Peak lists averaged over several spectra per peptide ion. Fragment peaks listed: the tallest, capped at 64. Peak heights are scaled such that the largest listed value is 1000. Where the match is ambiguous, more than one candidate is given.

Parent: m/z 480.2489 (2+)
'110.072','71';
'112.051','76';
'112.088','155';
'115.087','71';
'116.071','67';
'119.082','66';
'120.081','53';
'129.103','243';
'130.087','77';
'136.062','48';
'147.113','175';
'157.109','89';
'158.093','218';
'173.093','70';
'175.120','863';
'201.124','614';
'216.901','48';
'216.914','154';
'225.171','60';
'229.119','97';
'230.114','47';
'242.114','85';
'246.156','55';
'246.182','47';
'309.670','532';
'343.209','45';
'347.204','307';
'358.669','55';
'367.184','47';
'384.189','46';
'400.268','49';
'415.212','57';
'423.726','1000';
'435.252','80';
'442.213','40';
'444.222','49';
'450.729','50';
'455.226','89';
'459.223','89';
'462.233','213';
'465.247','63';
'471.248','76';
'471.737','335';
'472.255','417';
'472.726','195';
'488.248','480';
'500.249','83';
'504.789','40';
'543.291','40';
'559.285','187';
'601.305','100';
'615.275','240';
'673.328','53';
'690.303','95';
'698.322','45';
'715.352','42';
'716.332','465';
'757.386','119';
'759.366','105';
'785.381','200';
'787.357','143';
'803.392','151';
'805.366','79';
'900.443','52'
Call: RLSDSPER (almost certain, 99%)
Mods: none | Formula: C38H66N14O15 | Monoisotopic mass: 958.4832 Da | Share of listed intensity explained: 35% | Bond coverage: 5 of 7 | Source protein: 23S rRNA (uracil(1939)-C(5))-methyltransferase RlmD (rlmD, P55135) | Location: 69-76 | Species: Escherichia coli
Fragment ions: 175.12 [y1], 488.25 [y4], 472.26 [b4], 471.74 [p-NH3++], 158.09 [y1-NH3], 785.38 [b7], 559.29 [b5], 112.09 [immonium R-NH3], 803.39 [y7], 757.39 [a7], 690.30 [y6], 157.11 [y1-H2O], 455.23 [b4-NH3], 471.25 [p-H2O++], 384.19 [y3-NH3]

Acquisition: The origin of the sample is Escherichia coli. For these spectra the fragmentation method was HCD.